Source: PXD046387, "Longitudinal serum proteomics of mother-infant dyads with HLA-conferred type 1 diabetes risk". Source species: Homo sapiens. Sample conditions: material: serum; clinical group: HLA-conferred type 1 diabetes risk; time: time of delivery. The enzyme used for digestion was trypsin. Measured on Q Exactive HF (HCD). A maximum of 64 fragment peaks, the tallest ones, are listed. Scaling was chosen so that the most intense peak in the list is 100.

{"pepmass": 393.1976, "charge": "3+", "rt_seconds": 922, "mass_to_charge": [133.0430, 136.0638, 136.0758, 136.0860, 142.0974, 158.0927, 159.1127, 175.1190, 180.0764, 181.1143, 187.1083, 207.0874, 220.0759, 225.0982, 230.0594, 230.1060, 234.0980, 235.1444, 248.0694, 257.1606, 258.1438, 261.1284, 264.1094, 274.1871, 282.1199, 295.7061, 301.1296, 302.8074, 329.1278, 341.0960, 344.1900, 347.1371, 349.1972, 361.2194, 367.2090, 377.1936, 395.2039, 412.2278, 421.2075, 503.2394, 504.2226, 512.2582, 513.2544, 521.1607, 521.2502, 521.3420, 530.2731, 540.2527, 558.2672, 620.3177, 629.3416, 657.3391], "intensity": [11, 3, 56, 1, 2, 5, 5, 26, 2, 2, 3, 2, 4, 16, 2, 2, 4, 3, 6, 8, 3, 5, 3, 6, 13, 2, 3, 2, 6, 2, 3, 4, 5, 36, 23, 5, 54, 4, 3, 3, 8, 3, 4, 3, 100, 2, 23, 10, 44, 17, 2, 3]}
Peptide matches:
1) HSGLYVC(cam)SVR (0.99)
Chemical formula: C50H80N16O15S
Intensity explained: 92%
Neutral mass: 1176.571 Da
Order not fixed by the main ion series: H1-S2
Peaks accounted for: 521.2502 is y4, 136.0758 is immonium Y, 395.2039 is b4, 558.2672 is b5, 361.2194 is y3, 175.1190 is y1, 367.2090 is a4, 530.2731 is a5, 620.3177 is y5, 225.0982 is b2, 282.1199 is b3, 133.0430 is immonium C(cam), 540.2527 is b5-H2O, 504.2226 is y4-NH3, 257.1606 is y2-NH3, 274.1871 is y2, 248.0694 is internal-C(cam)S, 329.1278 is internal-VC(cam)S-H2O, 158.0927 is y1-NH3, 261.1284 is y4 2+, 377.1936 is b4-H2O, 159.1127 is internal-SV-CO, 347.1371 is internal-VC(cam)S, 220.0759 is internal-C(cam)S-CO, 264.1094 is b3-H2O, 657.3391 is b6, 187.1083 is internal-SV, 503.2394 is y4-H2O, 258.1438 is internal-SGL, 344.1900 is y3-NH3, 421.2075 is internal-SGLY, 230.0594 is internal-C(cam)S-H2O, 629.3416 is a6, 181.1143 is y3 2+, 207.0874 is b2-H2O